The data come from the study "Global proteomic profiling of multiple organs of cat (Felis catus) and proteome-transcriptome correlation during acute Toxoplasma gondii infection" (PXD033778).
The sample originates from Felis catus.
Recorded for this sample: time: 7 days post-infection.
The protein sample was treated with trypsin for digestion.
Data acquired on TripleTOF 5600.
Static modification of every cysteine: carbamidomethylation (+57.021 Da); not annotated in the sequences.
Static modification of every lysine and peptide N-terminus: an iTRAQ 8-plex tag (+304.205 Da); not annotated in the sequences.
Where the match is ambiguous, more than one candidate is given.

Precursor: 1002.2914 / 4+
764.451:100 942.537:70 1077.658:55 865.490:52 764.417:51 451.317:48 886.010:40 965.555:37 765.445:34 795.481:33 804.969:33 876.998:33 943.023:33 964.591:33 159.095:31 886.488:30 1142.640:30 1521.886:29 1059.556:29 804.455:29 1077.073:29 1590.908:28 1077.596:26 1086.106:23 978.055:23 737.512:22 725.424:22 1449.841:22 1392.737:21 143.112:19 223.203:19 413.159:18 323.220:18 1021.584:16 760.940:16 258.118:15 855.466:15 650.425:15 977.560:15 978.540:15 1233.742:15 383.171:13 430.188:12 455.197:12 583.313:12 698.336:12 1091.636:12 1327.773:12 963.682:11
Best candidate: KILGQEGDASYLASEISTWDGVIVTPSEK
Posterior probability: 0.99
Mods: only the fixed ones
Molecular formula: C158[13C]21H289N42[15N]3O57
Theoretical neutral mass: 4005.1715 Da
Precursor mass error: -8.7 ppm
Intensity explained: 53%
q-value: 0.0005
Taxon: Felis catus
Peak annotations:
764.451:100[y4] 942.537:70[b12²⁺] 1077.658:55[y7] 865.490:52[y5] 764.417:51[?] 451.317:48[y1] 886.010:40[b11²⁺] 965.555:37[?] 765.445:34[?] 795.481:33[?] 804.969:33[?] 876.998:33[b11-H2O²⁺] 943.023:33[?] 964.591:33[?] 159.095:31[?] 886.488:30[?] 1142.640:30[b16²⁺] 1521.886:29[?] 1059.556:29[?] 804.455:29[b10²⁺] 1077.073:29[b15-H2O²⁺] 1590.908:28[b10-NH3] 1077.596:26[b15-NH3²⁺] 1086.106:23[b15²⁺] 978.055:23[b13²⁺] 737.512:22[b1] 725.424:22[b8²⁺] 1449.841:22[b8] 1392.737:21[?] 143.112:19[?] 223.203:19[?] 413.159:18[?] 323.220:18[?] 1021.584:16[b14²⁺] 760.940:16[b9²⁺] 258.118:15[?] 855.466:15[?] 650.425:15[?] 977.560:15[?] 978.540:15[?] 1233.742:15[y9] 383.171:13[?] 430.188:12[?] 455.197:12[?] 583.313:12[?] 698.336:12[?] 1091.636:12[?] 1327.773:12[?] 963.682:11[b3]